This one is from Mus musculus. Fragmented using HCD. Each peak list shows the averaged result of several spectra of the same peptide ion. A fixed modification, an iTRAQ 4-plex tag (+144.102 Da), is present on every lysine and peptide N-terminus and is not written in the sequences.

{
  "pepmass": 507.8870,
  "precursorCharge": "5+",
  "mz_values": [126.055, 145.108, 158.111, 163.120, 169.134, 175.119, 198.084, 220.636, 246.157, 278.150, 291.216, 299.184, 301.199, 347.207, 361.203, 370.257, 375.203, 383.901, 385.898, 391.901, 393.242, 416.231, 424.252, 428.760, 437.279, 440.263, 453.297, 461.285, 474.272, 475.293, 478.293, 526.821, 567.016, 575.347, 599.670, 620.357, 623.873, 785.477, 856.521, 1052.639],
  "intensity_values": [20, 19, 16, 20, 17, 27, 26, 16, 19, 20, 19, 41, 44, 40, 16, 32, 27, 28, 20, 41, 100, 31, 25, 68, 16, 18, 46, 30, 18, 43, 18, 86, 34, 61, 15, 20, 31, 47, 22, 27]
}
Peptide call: TPPPTT(ph)PKTPPPVAPKPGSR
Conf.: 55%
Runners-up: TPPPT(ph)TPKTPPPVAPKPGSR 25%; TPPPTTPKT(ph)PPPVAPKPGSR 20%
The peaks do not settle the modification site.
Source protein: Synaptopodin 2-like protein (Synpo2l, Q8BWB1)
Protein's organism: Mus musculus
Marked peaks, taking the likeliest candidate: 175.119: y1, 416.231: y4, 785.477: y6, 393.242: y6^2, 856.521: y7, 428.760: y7^2, 478.293: y8^2, 1052.639: y9, 526.821: y9^2, 575.347: y10^2, 383.901: y10^3, 623.873: y11^2, 246.157: b1, 440.263: b3, 620.357: b5-18, 370.257: internal-PK, 145.108: cleaved tag